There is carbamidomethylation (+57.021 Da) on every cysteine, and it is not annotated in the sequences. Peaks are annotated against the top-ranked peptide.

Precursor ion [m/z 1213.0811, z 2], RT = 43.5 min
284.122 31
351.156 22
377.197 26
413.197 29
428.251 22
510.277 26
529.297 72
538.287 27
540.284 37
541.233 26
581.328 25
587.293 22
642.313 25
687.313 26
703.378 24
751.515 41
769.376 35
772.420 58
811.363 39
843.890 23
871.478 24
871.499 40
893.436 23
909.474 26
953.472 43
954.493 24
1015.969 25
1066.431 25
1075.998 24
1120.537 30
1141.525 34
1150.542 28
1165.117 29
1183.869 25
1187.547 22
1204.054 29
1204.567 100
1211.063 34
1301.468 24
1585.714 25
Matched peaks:
377.20 → y3 +TEK
769.38 → y6 +QTY
529.30 → b5
772.42 → b8 +ATA
871.50 → b9 +V
413.20 → b4-NH3
1015.97 → b18-H2O^2
1204.05 → parent-H2O^2
1204.57 → parent-NH3^2
Candidates:
  AKETVATAVHDFEQEQTYTEK	fairly high, 90%
Mods: none | Chemical formula: C105H161N27O39 | Explained intensity: 33% | Cleavages seen: 5 of 20 | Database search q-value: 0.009 | Stretches of unproven order: A1-V5, A6-A8, H10-E15, Q16-Y18, T19-K21

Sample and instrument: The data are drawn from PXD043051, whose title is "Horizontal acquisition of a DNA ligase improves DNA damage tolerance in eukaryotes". Sample origin: Adineta vaga. The protease used was trypsin. Instrument of acquisition: timsTOF Pro.